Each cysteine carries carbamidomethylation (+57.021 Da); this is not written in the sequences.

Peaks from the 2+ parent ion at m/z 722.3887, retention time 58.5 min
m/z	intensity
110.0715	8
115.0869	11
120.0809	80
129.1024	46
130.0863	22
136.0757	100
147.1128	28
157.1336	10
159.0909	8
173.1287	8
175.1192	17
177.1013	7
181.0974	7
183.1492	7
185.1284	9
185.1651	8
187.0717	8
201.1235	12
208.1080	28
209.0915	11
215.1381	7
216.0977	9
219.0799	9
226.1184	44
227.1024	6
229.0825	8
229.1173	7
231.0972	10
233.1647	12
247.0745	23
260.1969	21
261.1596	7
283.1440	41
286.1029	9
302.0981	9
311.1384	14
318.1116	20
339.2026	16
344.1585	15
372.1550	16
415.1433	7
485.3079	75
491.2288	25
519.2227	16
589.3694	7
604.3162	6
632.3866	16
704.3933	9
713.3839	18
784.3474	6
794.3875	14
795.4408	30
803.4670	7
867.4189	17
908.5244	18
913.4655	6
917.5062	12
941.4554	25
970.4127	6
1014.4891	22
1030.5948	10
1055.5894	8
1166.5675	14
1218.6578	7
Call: QPYFIYFPQIK
Reliability: 0.99
Close rivals: none in contention
Monoisotopic mass: 1442.7598 Da; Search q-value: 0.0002; Source protein: Abasic site processing protein HMCES (HMCES, Q96FZ2); Residues: 138-148; Order taken from the database: Q1-P2, Y6-F7, P8-Q9
Identified fragments: {"147.1128": "y(1)", "260.1969": "y(2)", "485.3079": "y(4)", "795.4408": "y(6)", "908.5244": "y(7)", "1055.5894": "y(8)", "1218.6578": "y(9)", "226.1184": "b(2)", "129.1024": "y(1)-18", "130.0863": "y(1)-17", "208.1080": "b(2)-18", "209.0915": "b(2)-17", "372.1550": "b(3)-17", "519.2227": "b(4)-17", "794.3875": "b(6)-18", "941.4554": "b(7)-18", "1166.5675": "b(9)-18", "713.3839": "prec-18^2", "233.1647": "internal-FI-28", "261.1596": "internal-FI", "283.1440": "internal-YF-28", "311.1384": "internal-YF", "339.2026": "internal-PQI", "120.0809": "F immonium", "136.0757": "Y immonium"}

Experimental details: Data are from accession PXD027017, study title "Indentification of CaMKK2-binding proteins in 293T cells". Sample source (organism): Homo sapiens. Sample details: strain: HEK293T; material: cells; genotype: Flag empty vector; treatment: pull-down control (Flag empty vector); extract: anti-Flag immunoprecipitate. Enzyme: trypsin. Setup: Q Exactive, HCD.